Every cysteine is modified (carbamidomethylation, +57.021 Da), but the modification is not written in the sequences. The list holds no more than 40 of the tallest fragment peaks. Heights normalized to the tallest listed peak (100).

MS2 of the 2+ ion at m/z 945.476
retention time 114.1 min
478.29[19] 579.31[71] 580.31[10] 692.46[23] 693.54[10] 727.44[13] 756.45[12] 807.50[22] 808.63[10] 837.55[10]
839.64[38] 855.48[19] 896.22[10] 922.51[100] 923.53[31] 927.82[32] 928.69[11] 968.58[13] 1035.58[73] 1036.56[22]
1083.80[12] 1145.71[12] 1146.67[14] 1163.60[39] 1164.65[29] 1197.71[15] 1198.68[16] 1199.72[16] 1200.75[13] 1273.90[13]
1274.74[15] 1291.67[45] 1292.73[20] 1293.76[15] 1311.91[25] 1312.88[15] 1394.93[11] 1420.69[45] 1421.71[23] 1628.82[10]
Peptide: VLGSLEQQIDDITTDSR, confident
Elemental formula: C78H132N22O32; Monoisotopic mass: 1888.9378 Da; Protein: UDP-N-acetylmuramoyl-L-alanyl-D-glutamate--L-lysine ligase (murE, P65479); Measured neutral mass: 1888.937 Da; Order taken from the database: G3-L5, T14-D15, S16-R17
Fragment annotation: 478.29 y4 | 579.31 y5 | 580.31 y5 13C | 692.46 y6 | 693.54 y6 13C | 727.44 b7 | 807.50 y7 | 808.63 y7 13C | 837.55 b8-H2O | 839.64 y15(2+) | 855.48 b8 | 896.22 y16(2+) | 922.51 y8 | 923.53 y8 13C | 968.58 b9 | 1035.58 y9 | 1036.56 y9 13C | 1145.71 y10-H2O | 1146.67 y10-NH3 | 1163.60 y10 | 1164.65 y10 13C | 1198.68 b11 | 1274.74 y11-NH3 | 1291.67 y11 | 1292.73 y11 13C | 1420.69 y12 | 1421.71 y12 13C | 1628.82 b15

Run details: The specimen is from Staphylococcus aureus subsp. aureus str. Newman. Enzymatic digestion was performed using trypsin. The fragments were produced by CID. MS2 resolution: low (0.5 m/z tolerance).